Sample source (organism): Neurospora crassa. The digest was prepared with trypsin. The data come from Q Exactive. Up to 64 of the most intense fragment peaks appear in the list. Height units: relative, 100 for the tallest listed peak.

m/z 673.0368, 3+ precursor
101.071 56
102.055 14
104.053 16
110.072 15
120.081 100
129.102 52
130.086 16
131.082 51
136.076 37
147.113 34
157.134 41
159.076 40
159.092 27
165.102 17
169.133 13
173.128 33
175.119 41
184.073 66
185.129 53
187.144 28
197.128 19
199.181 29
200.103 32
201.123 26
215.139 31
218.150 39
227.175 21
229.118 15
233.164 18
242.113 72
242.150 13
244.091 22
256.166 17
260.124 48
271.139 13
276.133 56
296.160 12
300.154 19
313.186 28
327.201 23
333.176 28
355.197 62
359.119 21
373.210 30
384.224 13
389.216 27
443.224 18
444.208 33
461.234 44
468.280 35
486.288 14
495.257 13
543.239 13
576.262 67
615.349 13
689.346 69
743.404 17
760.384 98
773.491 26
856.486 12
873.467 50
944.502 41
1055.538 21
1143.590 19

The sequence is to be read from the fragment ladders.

Precursor record: m/z 673.0368 | charge 3+ | neutral mass 2016.089 Da.

y ions: C-terminus first, starting mass water plus a proton (19.018):
y1 147.113: +128.095 = K
y2 218.150: +71.037 = A
y3 333.176: +115.026 = D
y4 461.234: +128.058 = Q
y5 576.262: +115.028 = D
y6 689.346: +113.084 = L/I
y7 760.384: +71.038 = A
y8 873.467: +113.083 = L/I
y9 944.502: +71.035 = A
y11 1143.590: +199.088 = a gap, perhaps A + Q
Last y -> MH+ (whole peptide): 873.51 = a stretch that the mass alone does not identify

From the N-terminus, the b series, with one proton (1.007) as its origin:
b2 159.076: +158.069 = a gap, perhaps A + S, or G + T
b3 260.124: +101.048 = T
b4 373.210: +113.086 = L/I
b5 486.288: +113.078 = L/I

The complement of y 1143.590 lies 388.23 from b 486.288: a stretch that the mass alone does not identify

Combined: {158.069}TLL{388.23}{199.088}ALALDQDAK. These steps give only the mass of each gap. L = Leu or Ile.

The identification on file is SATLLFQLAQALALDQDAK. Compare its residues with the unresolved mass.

158.069: SA, 158.069 by calculation
388.23: FQL, 388.211 by calculation
199.088: AQ, 199.096 by calculation
Calculated mass 2016.089 Da; observed 2016.089 Da.

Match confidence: 99%
Fragment matches: {"101.07": "Imm-Q", "120.08": "Imm-F", "129.10": "y1-H2O", "130.09": "y1-NH3", "131.08": "a2", "147.11": "y1", "157.13": "internal LA-CO", "159.08": "b2", "185.13": "internal LA", "187.14": "internal TL-CO", "197.13": "internal TL-H2O", "199.18": "internal LL-CO", "200.10": "internal AQ", "201.12": "y2-NH3", "215.14": "internal TL", "218.15": "y2", "227.18": "internal LL", "229.12": "internal LD", "242.11": "b3-H2O", "242.15": "internal QL", "244.09": "internal DQ", "256.17": "internal ALA", "260.12": "b3", "271.14": "internal AQA", "276.13": "internal FQ", "300.15": "internal ALD", "313.19": "internal QLA", "333.18": "y3", "355.20": "b4-H2O", "359.12": "internal DQD", "373.21": "b4", "384.22": "internal LAQA", "389.22": "internal LFQ", "443.22": "y4-H2O", "444.21": "y4-NH3", "461.23": "y4", "468.28": "b5-H2O", "486.29": "b5", "576.26": "y5", "615.35": "b6-H2O", "689.35": "y6", "743.40": "b7-H2O", "760.38": "y7", "856.49": "b8-H2O", "873.47": "y8", "944.50": "y9", "1055.54": "y10-NH3", "1143.59": "y11"}